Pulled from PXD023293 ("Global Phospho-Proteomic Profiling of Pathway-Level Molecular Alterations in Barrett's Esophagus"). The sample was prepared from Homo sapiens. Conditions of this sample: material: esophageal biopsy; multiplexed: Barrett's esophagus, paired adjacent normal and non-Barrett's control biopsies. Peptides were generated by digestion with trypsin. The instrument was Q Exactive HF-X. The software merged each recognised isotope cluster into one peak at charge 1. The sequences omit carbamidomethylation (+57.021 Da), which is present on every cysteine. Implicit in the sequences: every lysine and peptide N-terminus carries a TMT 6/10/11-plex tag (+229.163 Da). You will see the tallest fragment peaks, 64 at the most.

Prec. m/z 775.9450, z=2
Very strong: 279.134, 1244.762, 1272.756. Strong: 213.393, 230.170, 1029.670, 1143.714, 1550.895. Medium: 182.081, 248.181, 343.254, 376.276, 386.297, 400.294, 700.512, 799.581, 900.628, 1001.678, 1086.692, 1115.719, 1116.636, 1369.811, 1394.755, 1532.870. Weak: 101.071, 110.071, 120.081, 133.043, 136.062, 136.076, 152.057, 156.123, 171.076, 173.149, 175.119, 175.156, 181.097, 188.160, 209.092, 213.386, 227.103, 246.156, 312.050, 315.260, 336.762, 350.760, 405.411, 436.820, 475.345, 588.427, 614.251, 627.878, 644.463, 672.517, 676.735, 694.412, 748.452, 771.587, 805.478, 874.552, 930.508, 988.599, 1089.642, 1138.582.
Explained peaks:
136.08 → imm(Y)
182.08 → y1
209.09 → internal-EP-18
227.10 → internal-EP
230.17 → tag ion
279.13 → y2
315.26 → a1
343.25 → b1
627.88 → b8-18^2+
672.52 → a2
700.51 → b2
771.59 → a3
799.58 → b3
900.63 → b4
1001.68 → a5
1029.67 → b5
1086.69 → b6
1115.72 → a7
1143.71 → b7
1244.76 → a8
1272.76 → b8
1369.81 → b9
Proposed peptide: LKVTEGGEPY
Est. probability: 0.99
Modified residues: only the fixed ones
Chemical formula: C65[13C]8H117N13[15N]2O21
Cleavages seen: 9 of 9
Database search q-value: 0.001
From protein: Neutral alpha-glucosidase AB (GANAB, Q14697)
Location: 268-277
Organism: Homo sapiens
Cleavage: one end was not made by the enzyme
Residues whose order the peaks leave open: none